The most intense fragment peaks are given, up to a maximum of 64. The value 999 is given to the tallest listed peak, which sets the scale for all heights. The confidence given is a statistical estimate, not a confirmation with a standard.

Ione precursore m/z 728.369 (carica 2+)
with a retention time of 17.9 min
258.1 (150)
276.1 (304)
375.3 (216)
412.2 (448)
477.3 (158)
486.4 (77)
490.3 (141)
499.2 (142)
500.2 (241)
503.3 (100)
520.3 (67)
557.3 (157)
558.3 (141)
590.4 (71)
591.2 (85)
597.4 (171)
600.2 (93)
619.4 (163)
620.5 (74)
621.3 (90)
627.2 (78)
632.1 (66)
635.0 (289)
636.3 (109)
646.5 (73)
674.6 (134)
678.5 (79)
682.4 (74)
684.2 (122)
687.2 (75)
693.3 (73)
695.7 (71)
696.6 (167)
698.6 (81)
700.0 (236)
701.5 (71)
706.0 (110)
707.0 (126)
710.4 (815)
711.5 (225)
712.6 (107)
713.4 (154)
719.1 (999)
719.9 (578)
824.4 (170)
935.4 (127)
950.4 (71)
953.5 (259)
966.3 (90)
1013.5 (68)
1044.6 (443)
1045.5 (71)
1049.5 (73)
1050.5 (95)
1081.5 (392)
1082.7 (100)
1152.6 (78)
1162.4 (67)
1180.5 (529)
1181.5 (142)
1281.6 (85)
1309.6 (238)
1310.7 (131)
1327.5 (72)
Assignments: [(276.1, "y2 +EK"), (375.3, "y3 +V"), (503.3, "y4 +Q"), (1044.6, "y9"), (412.2, "b4"), (597.4, "b6 +GQ"), (710.4, "b7 +I"), (824.4, "b8 +N"), (953.5, "b9 +E"), (477.3, "b9 2+"), (1081.5, "b10 +Q"), (1180.5, "b11 +V"), (1309.6, "b12 +E"), (258.1, "y2-H2O"), (486.4, "y4-NH3"), (693.3, "b7-NH3"), (935.4, "b9-H2O"), (682.4, "a7"), (1152.6, "a11"), (719.1, "parent-H2O 2+"), (711.5, "b7 iso1"), (1045.5, "y9 iso1"), (1082.7, "b10 iso1"), (1181.5, "b11 iso1"), (1310.7, "b12 iso1")]
Putative peptide: [+26.0157]-RGGDGQINEQVEK (75%)

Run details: Sample details: run type: standard; material: synthetic tryptic peptide pool. The instrument was Orbitrap Fusion ETD, and the fragmentation method was CID. The fragment scans are low resolution (about ±0.5 m/z). The sample consists of synthetic peptides.